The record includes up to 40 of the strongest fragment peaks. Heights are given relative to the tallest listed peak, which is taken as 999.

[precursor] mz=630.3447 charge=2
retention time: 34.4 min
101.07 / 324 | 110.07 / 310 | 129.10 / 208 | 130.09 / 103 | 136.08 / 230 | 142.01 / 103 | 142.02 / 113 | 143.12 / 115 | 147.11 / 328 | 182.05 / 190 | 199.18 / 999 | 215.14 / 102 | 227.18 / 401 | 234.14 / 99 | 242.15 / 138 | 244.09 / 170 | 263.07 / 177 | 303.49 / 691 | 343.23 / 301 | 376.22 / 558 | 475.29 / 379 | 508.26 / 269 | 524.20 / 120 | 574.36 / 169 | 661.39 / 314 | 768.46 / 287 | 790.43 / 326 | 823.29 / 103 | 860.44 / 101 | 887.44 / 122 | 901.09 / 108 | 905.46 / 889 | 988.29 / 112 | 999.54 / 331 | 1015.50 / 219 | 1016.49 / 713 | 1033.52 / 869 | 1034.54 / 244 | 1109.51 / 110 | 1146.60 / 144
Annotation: y1 147.11 | y3 376.22 | y4 475.29 | y5 574.36 | y6 661.39 | y7 790.43 | y8 905.46 | y9 1033.52 | y10 1146.60 | b2 227.18 | y1-H2O 129.10 | y1-NH3 130.09 | y8-H2O 887.44 | y9-H2O 1015.50 | y9-NH3 1016.49 | y9-H2O^2 508.26 | a2 199.18 | internal LQ 242.15 | internal QD 244.09 | imm Q 101.07
Sequence: ILQDESVVTQK
How sure: confident
PTMs: none
Elemental formula: C54H94N14O20
Calculated monoisotopic mass: 1258.6769 Da
Error: -1.6 ppm
Matched intensity: 66%
Bonds covered: 9 of 10
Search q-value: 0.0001
Order not shown by the fragments: T9-Q10

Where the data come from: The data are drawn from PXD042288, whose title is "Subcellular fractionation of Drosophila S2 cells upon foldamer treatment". Organism(s): Drosophila melanogaster. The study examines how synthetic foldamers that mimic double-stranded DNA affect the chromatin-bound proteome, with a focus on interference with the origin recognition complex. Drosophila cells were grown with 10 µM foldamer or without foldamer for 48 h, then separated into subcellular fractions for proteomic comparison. Recorded for this sample: material: cultured cells; medium: Schneider's Drosophila medium; time: 48 h. The sample was digested using trypsin. Mass spectrometer: Q Exactive HF. Fragmentation method: HCD.